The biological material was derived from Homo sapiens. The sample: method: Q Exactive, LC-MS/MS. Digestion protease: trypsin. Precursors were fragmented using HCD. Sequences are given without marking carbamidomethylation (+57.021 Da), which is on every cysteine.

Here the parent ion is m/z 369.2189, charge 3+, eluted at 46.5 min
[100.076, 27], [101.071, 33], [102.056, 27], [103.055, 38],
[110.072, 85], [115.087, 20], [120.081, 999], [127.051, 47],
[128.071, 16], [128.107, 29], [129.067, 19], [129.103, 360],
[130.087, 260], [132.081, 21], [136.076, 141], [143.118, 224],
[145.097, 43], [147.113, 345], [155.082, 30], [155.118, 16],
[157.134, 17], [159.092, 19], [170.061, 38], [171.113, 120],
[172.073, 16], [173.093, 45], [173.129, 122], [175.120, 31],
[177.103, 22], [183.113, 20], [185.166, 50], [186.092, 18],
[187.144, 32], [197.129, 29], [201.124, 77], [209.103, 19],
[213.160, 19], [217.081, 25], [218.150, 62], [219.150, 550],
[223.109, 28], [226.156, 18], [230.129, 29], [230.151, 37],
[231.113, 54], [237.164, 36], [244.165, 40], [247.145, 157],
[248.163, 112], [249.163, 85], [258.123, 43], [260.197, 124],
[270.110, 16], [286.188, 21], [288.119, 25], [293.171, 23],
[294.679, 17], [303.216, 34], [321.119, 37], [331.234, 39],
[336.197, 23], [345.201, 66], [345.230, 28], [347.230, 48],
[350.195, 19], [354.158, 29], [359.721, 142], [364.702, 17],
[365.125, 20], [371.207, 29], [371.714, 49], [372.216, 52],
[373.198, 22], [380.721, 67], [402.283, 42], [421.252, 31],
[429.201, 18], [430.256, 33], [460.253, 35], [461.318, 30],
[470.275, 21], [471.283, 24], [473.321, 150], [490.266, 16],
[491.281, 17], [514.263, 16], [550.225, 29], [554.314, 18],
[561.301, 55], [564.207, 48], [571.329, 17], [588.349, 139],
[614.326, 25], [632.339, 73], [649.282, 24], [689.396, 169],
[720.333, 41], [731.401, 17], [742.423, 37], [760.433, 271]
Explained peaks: 147.11 y1 +K, 303.22 y2 +R, 402.28 y3 +V, 473.32 y4 +A, 237.16 y4 2+, 588.35 y5 +D, 294.68 y5 2+, 689.40 y6 +T, 345.20 y6 2+, 760.43 y7 +A, 380.72 y7 2+, 430.26 y8 2+ +V, 247.15 b2 +VF, 129.10 y1-H2O, 130.09 y1-NH3, 286.19 y2-NH3, 336.20 y6-H2O 2+, 742.42 y7-H2O, 371.71 y7-H2O 2+, 421.25 y8-H2O 2+, 219.15 a2, 143.12 internal VA-CO, 145.10 internal AT-CO, 155.08 internal AT-H2O, 171.11 internal VA, 173.09 internal AT, 217.08 internal TD, 270.11 internal ATD-H2O, 288.12 internal ATD, 120.08 imm(F)
Peptide call: VFVATDAVRK - 99%
PTMs: none
Elemental formula: C50H84N14O14
Theoretical neutral mass: 1104.6291 Da
Precursor error: +5.2 ppm
Matched intensity: 62%
Protein match: GDP-fucose protein O-fucosyltransferase 2 (POFUT2, Q9Y2G5)
Observed mass: 1104.635 Da